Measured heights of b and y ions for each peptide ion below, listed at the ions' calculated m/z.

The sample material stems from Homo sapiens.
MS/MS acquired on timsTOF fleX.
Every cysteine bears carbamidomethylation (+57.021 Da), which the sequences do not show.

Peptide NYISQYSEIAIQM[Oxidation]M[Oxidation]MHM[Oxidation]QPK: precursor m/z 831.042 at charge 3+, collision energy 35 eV
278.114 48 b2
478.230 47 b4
519.260 56 y4
656.318 24 y5
697.308 64 y11(2+)
753.850 34 y12(2+)
818.372 63 y13(2+)
861.888 52 y14(2+)
943.419 42 y15(2+)
1007.449 26 y16(2+)
1050.965 63 y17(2+)
1081.430 18 y8
1107.507 100 y18(2+)
1124.481 39 b18(2+)
1189.038 42 y19(2+)
1393.609 32 y11

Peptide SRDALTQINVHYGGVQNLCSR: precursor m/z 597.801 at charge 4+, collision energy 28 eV
422.182 65 y3
430.204 75 b4
467.232 79 y8(2+)
535.266 81 y4
543.289 100 b5
618.328 75 b11(2+)
644.336 64 b6
649.309 77 y5
699.860 56 b12(2+)
728.371 59 b13(2+)
756.881 90 b14(2+)
772.395 83 b7
777.367 62 y6
806.416 35 b15(2+)
808.902 70 y14(2+)
870.445 30 b16(2+)
872.931 37 y15(2+)
927.466 78 b17(2+)
990.479 49 y9
999.522 55 b9
1098.590 29 b10
1153.542 37 y10
1235.649 34 b11

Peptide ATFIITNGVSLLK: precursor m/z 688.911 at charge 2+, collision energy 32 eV
320.160 44 b3
433.245 51 b4
460.313 88 y4
546.329 61 b5
616.403 42 y6
730.446 51 y7
761.419 11 b7
818.441 11 b8
831.493 100 y8
944.578 85 y9
1057.662 12 y10
1204.730 44 y11

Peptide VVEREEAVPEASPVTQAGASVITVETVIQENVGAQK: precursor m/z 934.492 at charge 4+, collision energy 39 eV
403.230 60 y4
593.825 79 y11(2+)
605.309 44 b11(2+)
616.341 35 y6
648.825 37 b12(2+)
742.373 27 b6
745.384 44 y7
873.442 10 y8
912.479 48 b8
960.987 64 b19(2+)
986.527 26 y9
1085.595 10 y10
1110.579 37 b22(2+)
1138.574 47 b10
1186.643 11 y11
1210.637 9 b24(2+)
1220.158 100 y24(2+)
1296.643 43 b12

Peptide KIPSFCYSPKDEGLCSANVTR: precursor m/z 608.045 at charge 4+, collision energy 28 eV
404.193 63 y7(2+)
426.271 90 b4
489.278 85 y4
560.315 85 y5
573.340 69 b5
647.347 85 y6
755.356 92 b13(2+)
807.378 13 y7
811.898 63 b14(2+)
891.913 100 b15(2+)
896.433 90 b7
1077.503 61 b19(2+)